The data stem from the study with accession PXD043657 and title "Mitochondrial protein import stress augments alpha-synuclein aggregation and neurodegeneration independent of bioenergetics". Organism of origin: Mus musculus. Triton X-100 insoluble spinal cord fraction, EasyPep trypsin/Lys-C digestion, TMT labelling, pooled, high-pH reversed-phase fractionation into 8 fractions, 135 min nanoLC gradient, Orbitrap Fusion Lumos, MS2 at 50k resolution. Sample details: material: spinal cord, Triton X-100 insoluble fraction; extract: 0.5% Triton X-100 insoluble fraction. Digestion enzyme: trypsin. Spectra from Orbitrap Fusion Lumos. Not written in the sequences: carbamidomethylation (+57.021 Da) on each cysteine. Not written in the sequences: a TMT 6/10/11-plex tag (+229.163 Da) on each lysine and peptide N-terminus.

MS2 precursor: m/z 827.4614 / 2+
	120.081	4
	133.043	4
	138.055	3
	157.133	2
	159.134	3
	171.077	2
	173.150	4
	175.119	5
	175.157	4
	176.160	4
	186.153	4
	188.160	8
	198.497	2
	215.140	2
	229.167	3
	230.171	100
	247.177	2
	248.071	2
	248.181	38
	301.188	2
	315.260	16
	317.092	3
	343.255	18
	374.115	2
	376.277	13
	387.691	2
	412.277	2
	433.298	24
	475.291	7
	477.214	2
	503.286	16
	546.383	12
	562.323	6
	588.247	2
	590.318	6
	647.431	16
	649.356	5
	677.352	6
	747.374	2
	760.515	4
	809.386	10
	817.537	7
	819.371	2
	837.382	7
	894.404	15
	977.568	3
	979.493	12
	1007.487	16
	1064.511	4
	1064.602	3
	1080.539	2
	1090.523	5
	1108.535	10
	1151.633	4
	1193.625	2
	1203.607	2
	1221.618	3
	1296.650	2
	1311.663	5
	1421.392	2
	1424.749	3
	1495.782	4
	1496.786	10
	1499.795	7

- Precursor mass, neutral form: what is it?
  1652.908 Da [(m/z − 1.00728) × 2].

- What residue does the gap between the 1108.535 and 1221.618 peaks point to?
  Gap of 113.083 observed, consistent with residue mass 113.084 for leucine or isoleucine (L/I).

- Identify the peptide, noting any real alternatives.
  LCSSCGLTLGK [0.99]

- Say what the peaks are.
  133.043 is imm(C(cam)), 215.140 is internal-LT, 230.171 is cleaved tag, 248.071 is internal-CS, 315.260 is a1, 343.255 is b1, 376.277 is y1, 433.298 is y2, 475.291 is a2, 503.286 is b2, 546.383 is y3, 562.323 is a3, 590.318 is b3, 647.431 is y4, 649.356 is a4, 677.352 is b4, 760.515 is y5, 809.386 is a5, 817.537 is y6, 819.371 is b5-H2O, 837.382 is b5, 894.404 is b6, 977.568 is y7, 979.493 is a7, 1007.487 is b7, 1064.602 is y8, 1080.539 is a8, 1090.523 is b8-H2O, 1108.535 is b8, 1151.633 is y9, 1193.625 is a9, 1203.607 is b9-H2O, 1221.618 is b9, 1311.663 is y10

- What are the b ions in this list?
  b1, b2, b3, b4, b5, b6, b7, b8 and b9.

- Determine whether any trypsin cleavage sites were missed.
  Zero.

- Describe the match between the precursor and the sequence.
  We calculate m/z 827.4570, so the error is +5.3 ppm.

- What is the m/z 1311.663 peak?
  The signal at m/z 1311.663 corresponds to y10, namely the last 10 residues (CSSCGLTLGK), charge 1+.